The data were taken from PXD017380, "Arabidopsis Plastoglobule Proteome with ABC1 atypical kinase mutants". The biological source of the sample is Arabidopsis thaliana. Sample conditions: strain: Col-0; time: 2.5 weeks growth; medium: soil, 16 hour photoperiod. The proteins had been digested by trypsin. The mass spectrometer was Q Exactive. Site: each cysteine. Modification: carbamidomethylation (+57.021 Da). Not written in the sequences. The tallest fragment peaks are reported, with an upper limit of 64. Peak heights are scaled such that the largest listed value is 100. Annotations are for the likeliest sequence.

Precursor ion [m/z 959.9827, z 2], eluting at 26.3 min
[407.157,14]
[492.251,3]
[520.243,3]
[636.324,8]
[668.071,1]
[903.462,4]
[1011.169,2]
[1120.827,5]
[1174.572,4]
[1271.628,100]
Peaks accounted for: 903.462 -> y9, 1174.572 -> y12 +PSS, 1271.628 -> y13 +P, 636.324 -> y13^2, 407.157 -> b3 +YEN, 520.243 -> b4 +L, 492.251 -> a4
Interpretation: YENLKPPSSPSPTASSTR
Probability correct: 90%
PTMs: none
Theoretical neutral mass: 1917.9432 Da
Precursor mass error: +4.0 ppm
Precursor neutral mass: 1917.951 Da
Residues whose order the peaks leave open: Y1-N3, P7-S9, P10-R18